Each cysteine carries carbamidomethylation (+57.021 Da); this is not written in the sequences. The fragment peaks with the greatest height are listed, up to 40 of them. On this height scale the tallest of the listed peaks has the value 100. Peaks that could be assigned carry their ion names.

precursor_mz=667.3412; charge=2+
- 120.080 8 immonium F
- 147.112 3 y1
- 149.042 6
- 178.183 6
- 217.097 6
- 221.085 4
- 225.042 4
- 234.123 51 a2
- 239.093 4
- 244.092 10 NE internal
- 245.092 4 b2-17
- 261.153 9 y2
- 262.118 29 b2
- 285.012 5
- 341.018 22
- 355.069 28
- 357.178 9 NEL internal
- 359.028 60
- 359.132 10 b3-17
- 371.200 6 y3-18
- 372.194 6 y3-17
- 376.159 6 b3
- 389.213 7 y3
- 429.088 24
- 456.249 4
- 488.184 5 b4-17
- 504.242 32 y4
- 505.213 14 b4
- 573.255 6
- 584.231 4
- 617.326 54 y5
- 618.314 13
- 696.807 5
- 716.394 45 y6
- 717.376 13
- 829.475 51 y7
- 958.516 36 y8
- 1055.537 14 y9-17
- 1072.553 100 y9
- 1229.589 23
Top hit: NFNELVLDQNK
Match confidence: confident, 99%
Formula: C58H92N16O20
Calculated mass: 1332.6674 Da
Share of listed intensity explained: 68%
Cleavages seen: 9 of 10
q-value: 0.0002
Neutral mass: 1332.668 Da

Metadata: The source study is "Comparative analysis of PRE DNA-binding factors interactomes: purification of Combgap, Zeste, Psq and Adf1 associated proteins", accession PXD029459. The sample is from Drosophila melanogaster. Sample conditions: strain: S2 cells; material: nuclear extract; extract: immunoprecipitation eluate. Protein digestion was performed with trypsin. The mass spectrometer was Orbitrap Fusion Lumos.